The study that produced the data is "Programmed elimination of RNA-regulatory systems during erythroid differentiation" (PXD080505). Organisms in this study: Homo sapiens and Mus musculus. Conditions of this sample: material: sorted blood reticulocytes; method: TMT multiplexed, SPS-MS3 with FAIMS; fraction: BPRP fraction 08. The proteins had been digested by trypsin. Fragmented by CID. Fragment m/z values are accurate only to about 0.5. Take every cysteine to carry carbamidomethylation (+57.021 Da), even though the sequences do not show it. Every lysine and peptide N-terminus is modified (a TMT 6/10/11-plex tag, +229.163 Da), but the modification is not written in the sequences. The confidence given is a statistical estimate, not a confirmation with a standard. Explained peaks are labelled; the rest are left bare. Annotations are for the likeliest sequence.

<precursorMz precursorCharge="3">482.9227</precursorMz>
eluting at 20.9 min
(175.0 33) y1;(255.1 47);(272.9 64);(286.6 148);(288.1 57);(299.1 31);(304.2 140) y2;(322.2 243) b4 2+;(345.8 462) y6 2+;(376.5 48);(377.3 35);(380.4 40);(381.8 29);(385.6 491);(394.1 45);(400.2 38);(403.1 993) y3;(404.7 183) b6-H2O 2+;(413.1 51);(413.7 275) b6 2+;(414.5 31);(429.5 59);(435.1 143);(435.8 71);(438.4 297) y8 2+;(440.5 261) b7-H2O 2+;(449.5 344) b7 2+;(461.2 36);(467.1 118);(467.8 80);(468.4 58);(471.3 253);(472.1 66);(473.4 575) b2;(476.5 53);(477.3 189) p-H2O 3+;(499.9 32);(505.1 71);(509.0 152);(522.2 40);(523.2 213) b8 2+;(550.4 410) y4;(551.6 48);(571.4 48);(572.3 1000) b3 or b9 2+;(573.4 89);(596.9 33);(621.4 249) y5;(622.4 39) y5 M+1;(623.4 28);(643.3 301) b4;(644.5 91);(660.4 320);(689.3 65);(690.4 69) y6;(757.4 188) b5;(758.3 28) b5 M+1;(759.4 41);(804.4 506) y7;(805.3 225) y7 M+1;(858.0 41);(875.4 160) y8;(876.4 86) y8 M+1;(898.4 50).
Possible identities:
#1 DQVANS[Dehydrated]AFVER	0.90
PTMs: dehydration on S6
Precursor mass error: -0.2 ppm
Matched intensity: 70%
Bond coverage: 9 of 10
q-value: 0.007
Precursor neutral mass: 1445.746 Da
Order not shown by the fragments: D1-Q2